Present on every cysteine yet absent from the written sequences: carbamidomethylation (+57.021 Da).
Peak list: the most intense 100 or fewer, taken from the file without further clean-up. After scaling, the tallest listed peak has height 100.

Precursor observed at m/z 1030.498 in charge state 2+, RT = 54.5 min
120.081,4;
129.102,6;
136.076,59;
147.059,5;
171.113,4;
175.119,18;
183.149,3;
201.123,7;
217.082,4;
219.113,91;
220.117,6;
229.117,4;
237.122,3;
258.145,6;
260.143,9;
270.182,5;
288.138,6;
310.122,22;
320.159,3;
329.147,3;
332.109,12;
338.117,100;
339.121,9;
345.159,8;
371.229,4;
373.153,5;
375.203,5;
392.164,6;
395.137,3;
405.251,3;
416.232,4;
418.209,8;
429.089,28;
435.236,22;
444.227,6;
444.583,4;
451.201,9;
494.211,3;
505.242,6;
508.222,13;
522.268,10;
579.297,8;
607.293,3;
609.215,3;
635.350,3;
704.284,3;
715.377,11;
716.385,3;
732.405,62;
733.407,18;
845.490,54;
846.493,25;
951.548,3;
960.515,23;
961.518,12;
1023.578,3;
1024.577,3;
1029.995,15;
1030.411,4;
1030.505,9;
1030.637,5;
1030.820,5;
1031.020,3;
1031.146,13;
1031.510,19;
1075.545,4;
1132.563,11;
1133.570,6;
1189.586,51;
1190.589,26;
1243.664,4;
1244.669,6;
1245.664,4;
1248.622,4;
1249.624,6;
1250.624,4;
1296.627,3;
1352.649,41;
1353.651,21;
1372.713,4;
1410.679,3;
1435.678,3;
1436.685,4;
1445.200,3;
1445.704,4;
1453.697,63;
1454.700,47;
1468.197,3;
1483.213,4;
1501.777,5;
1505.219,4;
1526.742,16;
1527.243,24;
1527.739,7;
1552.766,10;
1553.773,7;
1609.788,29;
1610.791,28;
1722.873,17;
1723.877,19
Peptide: (+43.01)-YMIGVTYGGDDIPLSPYR
Match probability: 0.99
Molecular formula: C93H138N22O29S
Calculated monoisotopic mass: 2058.9721 Da
Cleavages seen: 15 of 17
Source protein: Filamin-B (FLNB, O75369)
Organism: Homo sapiens
Observed mass: 2058.981 Da
Residues the ladder does not order: Y1-M2, P16-Y17
Peak assignments:
338.117	b2
1453.697	y13
732.405	y6
136.076	imm Y
845.490	y7
1189.586	y11
1454.700	y13 isotope
1352.649	y12
1609.788	y15
1610.791	y15 isotope
1190.589	y11 isotope
846.493	y7 isotope
960.515	y8
310.122	a2
435.236	y3
1353.651	y12 isotope
1723.877	y16 isotope
175.119	y1
733.407	y6 isotope
1722.873	y16
508.222	b4
961.518	y8 isotope
715.377	y6-17
1132.563	y10
1552.766	y14
522.268	y4
451.201	b3
339.121	b2 isotope
418.209	y3-17
579.297	a5
1553.773	y14 isotope
201.123	int VT
505.242	y4-17
1133.570	y10 isotope
258.145	int GVT
270.182	int IGV
229.117	int DI
1075.545	y9
1436.685	y13-18 isotope
371.229	int IGVT
171.113	int IG
1435.678	y13-18
607.293	b5
635.350	y5
716.385	y6-17 isotope

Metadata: The origin of the sample is Homo sapiens. Conditions of this sample: clinical group: histologically normal; time: fetal; material: testis; extract: SDS-PAGE gel protein fractionation; method: gel fractionation, LTQ Orbitrap Velos; fraction: 01. Protein digestion was performed with trypsin. The method of fragmentation was HCD.